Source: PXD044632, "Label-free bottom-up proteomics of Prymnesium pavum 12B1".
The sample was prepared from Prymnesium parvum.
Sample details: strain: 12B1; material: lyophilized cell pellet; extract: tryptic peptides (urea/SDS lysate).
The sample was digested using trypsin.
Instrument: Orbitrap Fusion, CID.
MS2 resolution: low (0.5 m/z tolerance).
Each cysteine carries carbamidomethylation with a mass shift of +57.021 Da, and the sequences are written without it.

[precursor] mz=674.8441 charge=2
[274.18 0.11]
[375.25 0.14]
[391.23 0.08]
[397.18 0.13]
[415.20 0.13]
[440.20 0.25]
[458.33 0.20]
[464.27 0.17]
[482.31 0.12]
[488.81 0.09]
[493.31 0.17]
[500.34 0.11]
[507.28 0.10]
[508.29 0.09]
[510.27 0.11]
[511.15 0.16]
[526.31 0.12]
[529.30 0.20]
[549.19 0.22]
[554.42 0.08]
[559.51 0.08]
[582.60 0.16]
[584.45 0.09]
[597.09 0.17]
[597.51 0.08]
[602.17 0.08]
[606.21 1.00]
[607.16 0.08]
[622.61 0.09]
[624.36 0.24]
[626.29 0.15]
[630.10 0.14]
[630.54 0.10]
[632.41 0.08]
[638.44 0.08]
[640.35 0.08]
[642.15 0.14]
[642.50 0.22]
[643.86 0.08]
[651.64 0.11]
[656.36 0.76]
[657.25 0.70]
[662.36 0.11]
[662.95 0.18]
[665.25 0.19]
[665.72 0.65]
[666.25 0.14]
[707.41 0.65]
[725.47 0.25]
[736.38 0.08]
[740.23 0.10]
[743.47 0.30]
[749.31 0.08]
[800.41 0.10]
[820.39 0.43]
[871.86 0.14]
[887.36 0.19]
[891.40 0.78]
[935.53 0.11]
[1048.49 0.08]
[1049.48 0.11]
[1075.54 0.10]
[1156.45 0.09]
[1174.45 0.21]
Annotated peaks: 274.18 (y2), 440.20 (b5-H2O), 458.33 (b5), 529.30 (b6), 549.19 (y4), 606.21 (y5), 607.16 (y5 iso1), 624.36 (b7-H2O), 642.50 (b7), 665.72 (parent-H2O 2+), 707.41 (y6), 725.47 (b8-H2O), 743.47 (b8), 800.41 (b9), 820.39 (y7), 891.40 (y8), 1075.54 (b11), 1174.45 (b12)
Peptide candidates: {"AATTLAITGCDVR": 0.99}
Calculated monoisotopic mass: 1347.6816 Da
Share of listed intensity explained: 48%
Backbone bonds with an ion: 7 of 12
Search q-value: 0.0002
Protein's organism: Prymnesium parvum
Measured neutral mass: 1347.674 Da
Stretches of unproven order: A1-L5, C10-D11